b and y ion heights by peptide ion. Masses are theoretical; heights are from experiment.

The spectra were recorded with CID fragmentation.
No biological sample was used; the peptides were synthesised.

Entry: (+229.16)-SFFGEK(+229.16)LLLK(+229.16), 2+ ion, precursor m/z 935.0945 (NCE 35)
1552.99/14.0 <y9> | 1493.91/82.0 <b9> | 1405.92/38.0 <y8> | 1380.83/80.0 <b8> | 1267.75/64.0 <b7>
1258.85/67.0 <y7> | 1201.83/5.0 <y6> | 1154.66/50.0 <b6> | 1072.79/61.0 <y5> | 797.40/53.0 <b5>
777.00/69.0 <y9 2+> | 747.46/78.0 <b9 2+> | 715.53/41.0 <y4> | 703.46/35.0 <y8 2+> | 690.92/82.0 <b8 2+>
668.36/18.0 <b4> | 634.38/40.0 <b7 2+> | 629.93/29.0 <y7 2+> | 611.34/33.0 <b3> | 602.44/63.0 <y3>
601.42/8.0 <y6 2+> | 577.83/21.0 <b6 2+> | 536.90/37.0 <y5 2+> | 489.36/54.0 <y2> | 464.27/25.0 <b2>
376.28/100.0 <y1> | 317.20/19.0 <b1>

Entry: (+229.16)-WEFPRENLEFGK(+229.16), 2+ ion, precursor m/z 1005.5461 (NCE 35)
1634.82/17.0 <b11> | 1594.84/16.0 <y11> | 1577.80/23.0 <b10> | 1465.80/46.0 <y10> | 1430.73/63.0 <b9>
1318.73/46.0 <y9> | 1301.68/25.0 <b8> | 1221.68/2.0 <y8> | 1188.60/13.0 <b7> | 1074.56/15.0 <b6>
1065.58/20.0 <y7> | 945.51/12.0 <b5> | 936.54/36.0 <y6> | 822.49/13.0 <y5> | 817.91/7.0 <b11 2+>
797.92/6.0 <y11 2+> | 789.41/11.0 <b4> | 733.40/100.0 <y10 2+> | 715.87/28.0 <b9 2+> | 709.41/17.0 <y4>
692.36/35.0 <b3> | 659.87/8.0 <y9 2+> | 651.35/6.0 <b8 2+> | 580.37/62.0 <y3> | 545.29/52.0 <b2>
537.78/2.0 <b6 2+> | 533.29/1.0 <y7 2+> | 433.30/20.0 <y2> | 416.25/17.0 <b1> | 376.28/18.0 <y1>

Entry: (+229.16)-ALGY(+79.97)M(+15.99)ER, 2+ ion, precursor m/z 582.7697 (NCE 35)
990.42/100.0 <b6> | 864.33/70.0 <y6> | 861.38/28.0 <b5> | 751.25/69.0 <y5> | 714.34/73.0 <b4>
694.23/9.0 <y4> | 471.31/35.0 <b3> | 451.20/4.0 <y3> | 432.67/2.0 <y6 2+> | 414.29/82.0 <b2>
376.13/7.0 <y5 2+> | 304.16/13.0 <y2> | 301.21/98.0 <b1> | 175.12/43.0 <y1>

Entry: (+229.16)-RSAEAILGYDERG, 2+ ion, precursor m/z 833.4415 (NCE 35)
1434.74/5.0 <b11> | 1305.70/100.0 <b10> | 1280.61/13.0 <y12> | 1193.58/4.0 <y11> | 1190.67/4.0 <b9>
1122.54/1.0 <y10> | 1027.61/3.0 <b8> | 993.50/19.0 <y9> | 970.59/6.0 <b7> | 922.46/2.0 <y8>
857.50/5.0 <b6> | 809.38/6.0 <y7> | 795.93/23.0 <b12 2+> | 744.42/5.0 <b5> | 717.87/4.0 <b11 2+>
696.29/5.0 <y6> | 673.38/15.0 <b4> | 653.35/17.0 <b10 2+> | 639.27/2.0 <y5> | 595.84/1.0 <b9 2+>
544.34/3.0 <b3> | 514.31/2.0 <b8 2+> | 485.80/2.0 <b7 2+> | 476.21/1.0 <y4> | 473.30/1.0 <b2>
429.26/2.0 <b6 2+> | 386.27/4.0 <b1> | 361.18/54.0 <y3>

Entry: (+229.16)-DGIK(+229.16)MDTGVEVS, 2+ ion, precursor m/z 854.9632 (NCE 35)
1375.77/1.0 <b9> | 1364.73/9.0 <y11> | 1276.70/1.0 <b8> | 1194.62/3.0 <y9> | 1118.63/4.0 <b6>
1003.60/2.0 <b5> | 872.56/2.0 <b4> | 837.37/21.0 <y8> | 802.44/100.0 <b11 2+> | 752.91/71.0 <b10 2+>
706.33/3.0 <y7> | 688.39/15.0 <b9 2+> | 682.87/33.0 <y11 2+> | 654.36/1.0 <y10 2+> | 638.85/11.0 <b8 2+>
610.34/14.0 <b7 2+> | 591.30/2.0 <y6> | 559.82/30.0 <b6 2+> | 515.30/2.0 <b3> | 402.22/1.0 <b2>
345.20/15.0 <b1>

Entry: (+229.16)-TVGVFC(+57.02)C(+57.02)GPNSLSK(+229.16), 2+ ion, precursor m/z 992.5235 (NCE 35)
1653.83/21.0 <y13> | 1608.77/17.0 <b13> | 1554.76/53.0 <y12> | 1521.74/23.0 <b12> | 1497.74/15.0 <y11>
1408.66/17.0 <b11> | 1398.67/100.0 <y10> | 1321.62/17.0 <b10> | 1251.60/77.0 <y9> | 1207.58/2.0 <b9>
1110.53/34.0 <b8> | 1091.57/55.0 <y8> | 1053.51/35.0 <b7> | 931.54/79.0 <y7> | 893.48/31.0 <b6>
874.52/49.0 <y6> | 827.42/8.0 <y13 2+> | 777.47/7.0 <y5> | 733.44/56.0 <b5> | 699.84/2.0 <y10 2+>
663.42/24.0 <y4> | 586.38/73.0 <b4> | 576.39/14.0 <y3> | 487.31/60.0 <b3> | 463.31/43.0 <y2>
430.29/27.0 <b2> | 376.28/25.0 <y1> | 331.22/19.0 <b1>

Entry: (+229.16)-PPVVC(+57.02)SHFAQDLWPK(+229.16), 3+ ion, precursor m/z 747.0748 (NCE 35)
1233.68/3.0 <y8> | 1224.64/1.0 <b9> | 1153.60/2.0 <b8> | 1086.61/12.0 <y7> | 1015.58/8.0 <y6>
1006.53/11.0 <b7> | 957.00/2.0 <y14 2+> | 932.47/7.0 <b14 2+> | 908.47/1.0 <y13 2+> | 887.52/13.0 <y5>
883.95/54.0 <b13 2+> | 869.48/27.0 <b6> | 858.94/3.0 <y12 2+> | 809.41/2.0 <y11 2+> | 790.91/100.0 <b12 2+>
782.44/9.0 <b5> | 772.49/18.0 <y4> | 734.37/55.0 <b11 2+> | 729.39/26.0 <y10 2+> | 685.87/6.0 <y9 2+>
676.85/33.0 <b10 2+> | 659.41/36.0 <y3> | 622.41/7.0 <b4> | 617.35/4.0 <y8 2+> | 612.82/19.0 <b9 2+>
577.30/20.0 <b8 2+> | 543.81/2.0 <y7 2+> | 523.34/5.0 <b3> | 503.77/27.0 <b7 2+> | 473.33/93.0 <y2>
444.26/1.0 <y5 2+> | 386.75/1.0 <y4 2+> | 376.28/26.0 <y1>

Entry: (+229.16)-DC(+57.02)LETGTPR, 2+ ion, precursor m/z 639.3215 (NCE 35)
1103.52/9.0 <b8> | 1006.47/43.0 <b7> | 933.45/40.0 <y8> | 905.42/20.0 <b6> | 848.40/17.0 <b5>
773.42/11.0 <y7> | 747.35/100.0 <b4> | 660.33/9.0 <y6> | 618.31/26.0 <b3> | 531.29/80.0 <y5>
505.23/20.0 <b2> | 430.24/6.0 <y4> | 373.22/2.0 <y3> | 345.20/33.0 <b1> | 272.17/10.0 <y2>

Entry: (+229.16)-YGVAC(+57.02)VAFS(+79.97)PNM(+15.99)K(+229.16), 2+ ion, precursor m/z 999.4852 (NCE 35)
1622.69/2.0 <b12> | 1119.51/2.0 <y7> | 1097.57/3.0 <b8> | 1048.47/1.0 <y6> | 950.50/100.0 <b7>
901.41/10.0 <y5> | 879.46/4.0 <b6> | 803.37/1.0 <y12 2+> | 780.39/2.0 <b5> | 734.41/11.0 <y4>
620.36/2.0 <b4> | 549.32/2.0 <b3> | 376.28/5.0 <y1>

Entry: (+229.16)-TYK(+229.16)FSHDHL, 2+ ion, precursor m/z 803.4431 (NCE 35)
1337.73/10.0 <b7> | 1275.67/1.0 <y8> | 1222.70/3.0 <b6> | 1112.60/1.0 <y7> | 1085.64/2.0 <b5>
998.61/2.0 <b4> | 851.54/3.0 <b3> | 755.35/12.0 <y6> | 737.90/41.0 <b8 2+> | 669.37/100.0 <b7 2+>
638.34/1.0 <y8 2+> | 611.85/4.0 <b6 2+> | 608.28/2.0 <y5> | 543.32/2.0 <b5 2+> | 494.28/1.0 <b2>
384.19/1.0 <y3> | 331.22/1.0 <b1> | 269.16/3.0 <y2>